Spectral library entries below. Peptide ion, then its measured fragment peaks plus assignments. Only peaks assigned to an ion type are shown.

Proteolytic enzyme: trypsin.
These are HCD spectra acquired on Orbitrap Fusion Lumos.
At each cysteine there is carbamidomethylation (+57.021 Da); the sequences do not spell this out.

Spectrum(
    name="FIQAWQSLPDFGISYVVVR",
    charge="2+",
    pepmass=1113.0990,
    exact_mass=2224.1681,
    moz=[120.081,200.102,233.164,242.149,261.161,274.187,315.144,373.256,386.181,389.220,432.259,460.258,472.327,514.240,618.339,646.348,722.419,774.395,843.417,861.431,892.529,956.502,974.515,983.020,1039.605,1154.622,1251.676,1364.767,1451.796,1562.815,1579.860,1765.942,1836.959],
    h=[2,3,3,2,2,2,2,2,2,10,1,12,1,2,4,6,6,3,2,5,7,4,4,2,7,3,100,13,28,4,13,6,3],
    label=["F immonium","int(QA)","a2","int(IQ)","b2","y2","int(WQ)","y3","int(QAW)","b3","a4","b4","y4","int(QAWQ)","a5","b5","y6","b6","b7-H2O","b7","y8","b8-H2O","b8","y17++","y9","y10","y11","y12","y13","y14-NH3","y14","y15","y16"]
)
How sure: 99%

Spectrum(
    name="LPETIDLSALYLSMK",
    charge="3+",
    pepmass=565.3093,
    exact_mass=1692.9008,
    moz=[129.102,131.081,136.076,147.112,159.077,211.144,227.103,249.159,277.154,278.153,310.141,328.149,364.187,365.186,441.238,478.272,556.261,641.336,651.340,669.348,754.420,764.411,782.428,825.459,851.454,912.494,922.491,940.498],
    h=[8,5,22,9,6,4,8,8,8,11,7,8,6,37,8,37,20,100,9,67,68,6,12,46,33,26,14,15],
    label=["y1-H2O","int(SA-CO)","Y immonium","y1","int(SA)","b2","int(PE)","int(LY-CO)","int(LY)","y2","int(PET-H2O)","int(PET)","int(YLS)","y3","b4","y4","int(PETID)","y5","b6-H2O","b6","y6","b7-H2O","b7","y7","b8-H2O","y8","b9-H2O","b9"]
)
How sure: 95%

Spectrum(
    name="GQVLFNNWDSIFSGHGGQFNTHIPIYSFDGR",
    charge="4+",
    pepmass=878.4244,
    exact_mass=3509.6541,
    moz=[110.072,120.081,169.062,185.166,186.088,213.160,229.094,232.142,262.119,268.131,285.157,333.157,370.249,376.163,398.241,477.739,545.310,581.270,744.332,851.406,904.942,913.438,951.447,954.472,973.477,989.462,993.468,1001.982,1038.488,1038.820,1045.502,1067.550,1076.184,1076.516,1109.208,1119.040,1175.574,1204.618,1219.103,1219.598,1276.605,1369.651,1426.665,1483.693],
    h=[4,3,14,5,54,4,2,14,3,2,44,2,3,2,7,4,5,2,6,5,7,6,10,100,4,20,5,8,25,53,10,9,12,34,6,17,4,2,7,11,9,5,3,3],
    label=["H immonium","F immonium","b2-NH3","int(VL-CO)","b2","int(VL)","int(NN)","y2","int(FN)","b3-NH3","b3","int(GQF)","a4","int(FNN)","b4","y8++","b5","y5","y6","y23+++","y16++","y24+++","y25+++","y8","y17++","y26+++","y18-NH3++","y18++","y27+++","y27+++ M+1","y19++","y9","y28+++","y28+++ M+1","y29+++","y20++","y21++","y10","y22++","y22++ M+1","y23++","y24++","y25++","y26++"]
)
How sure: 99%